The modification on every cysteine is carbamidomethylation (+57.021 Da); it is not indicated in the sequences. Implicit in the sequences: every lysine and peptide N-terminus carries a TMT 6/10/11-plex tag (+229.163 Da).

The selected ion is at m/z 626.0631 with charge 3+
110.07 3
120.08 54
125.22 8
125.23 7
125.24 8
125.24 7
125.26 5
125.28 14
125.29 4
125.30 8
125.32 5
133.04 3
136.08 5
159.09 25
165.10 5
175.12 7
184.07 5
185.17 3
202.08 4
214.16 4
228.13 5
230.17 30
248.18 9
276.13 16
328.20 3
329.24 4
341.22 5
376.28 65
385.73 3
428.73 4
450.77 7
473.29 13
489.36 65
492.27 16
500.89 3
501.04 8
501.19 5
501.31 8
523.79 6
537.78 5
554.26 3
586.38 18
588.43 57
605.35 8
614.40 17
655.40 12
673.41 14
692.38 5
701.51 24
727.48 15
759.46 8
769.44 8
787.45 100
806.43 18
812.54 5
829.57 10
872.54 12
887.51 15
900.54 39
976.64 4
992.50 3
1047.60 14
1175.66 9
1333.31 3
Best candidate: VGSLSNIFQIVLK
Probability correct: 0.99
Other contenders: none close
Mods: only the fixed ones
Calculated monoisotopic mass: 1875.1599 Da
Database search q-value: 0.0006
Neutral mass: 1875.167 Da
Residues the ladder does not order: G2-S3
Ion assignments: y1 = 376.28, y2 = 489.36, y3 = 588.43, y4 = 701.51, y5 = 829.57, y6 = 976.64, b1 = 329.24, b3 = 473.29, b4 = 586.38, b5 = 673.41, b6 = 787.45, b7 = 900.54, b8 = 1047.60, b9 = 1175.66, y5-17 = 812.54, b5-18 = 655.40, b6-18 = 769.44, a6 = 759.46, a7 = 872.54, internal SN-18 = 184.07, internal SN = 202.08, internal NI = 228.13, internal FQ = 276.13, internal QIV = 341.22, F immonium = 120.08, tag ion = 230.17

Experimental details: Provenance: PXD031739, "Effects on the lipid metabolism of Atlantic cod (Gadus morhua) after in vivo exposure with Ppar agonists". The origin of the sample is Gadus morhua. Recorded for this sample: material: liver. The proteins were cleaved with trypsin. Mass spectrometer: Q Exactive. Fragmentation method: HCD.